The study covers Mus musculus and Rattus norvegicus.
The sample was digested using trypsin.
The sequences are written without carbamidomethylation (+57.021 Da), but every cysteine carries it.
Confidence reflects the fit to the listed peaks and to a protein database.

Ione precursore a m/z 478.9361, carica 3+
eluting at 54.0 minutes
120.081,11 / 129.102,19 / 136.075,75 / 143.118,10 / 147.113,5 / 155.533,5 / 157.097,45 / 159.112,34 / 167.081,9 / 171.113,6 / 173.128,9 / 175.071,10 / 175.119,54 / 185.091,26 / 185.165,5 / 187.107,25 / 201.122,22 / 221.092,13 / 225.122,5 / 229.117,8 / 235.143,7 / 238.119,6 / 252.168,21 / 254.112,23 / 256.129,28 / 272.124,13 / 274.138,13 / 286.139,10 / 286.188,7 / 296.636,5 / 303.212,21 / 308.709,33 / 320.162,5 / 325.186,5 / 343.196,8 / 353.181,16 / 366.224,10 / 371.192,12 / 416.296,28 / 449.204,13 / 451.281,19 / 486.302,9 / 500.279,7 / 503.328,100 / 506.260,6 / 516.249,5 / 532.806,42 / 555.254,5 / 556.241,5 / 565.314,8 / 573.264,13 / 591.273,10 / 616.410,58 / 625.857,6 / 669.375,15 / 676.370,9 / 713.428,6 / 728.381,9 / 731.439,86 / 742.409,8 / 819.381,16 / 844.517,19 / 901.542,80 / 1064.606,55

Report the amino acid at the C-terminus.
Arginine, written R.

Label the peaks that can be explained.
y1 +R 175.119; y2 +K 303.212; y3 +I 416.296; y4 +S 503.328; y4^2 252.168; y5 +L 616.410; y5^2 308.709; y6 +D 731.439; y6^2 366.224; y7 +L 844.517; y8 +G 901.542; y9 +Y 1064.606; y9^2 532.806; y11^2 +SV 625.857; y12^2 +S 669.375; b2 +PS 185.091; b3 +S 272.124; b4 +V 371.192; b6 +YG 591.273; b8 +LD 819.381; y2-17 286.188; y4-17 486.302; y6-18 713.428; b2-18 167.081; b3-18 254.112; b4-18 353.181; b5-18 516.249; b6-18 573.264; a2 157.097; a4 343.196; int. GL-28 143.118; int. SV-28 159.112; int. GL 171.113; int. LS-28 173.128; int. SS 175.071; int. SV 187.107; int. LS 201.122; int. YG 221.092; int. LD 229.117; int. SSV-18 256.129; int. SSV 274.138; int. GLD 286.139; int. VYG 320.162; int. YGLD 449.204; imm. Y 136.075

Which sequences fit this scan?
PSSVYGLDLSIKR
Certainty: 0.99
Other contenders: none

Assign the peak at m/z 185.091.
What appears at m/z 185.091 is b2, namely the first 2 residues (PS), charge 1+.

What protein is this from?
Protein piccolo (Pclo, Q9QYX7, Mus musculus), residues 4223 to 4235; number of other genes with the same peptide: 1.

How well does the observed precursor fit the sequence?
Computed m/z 478.9366, giving -0.9 ppm error.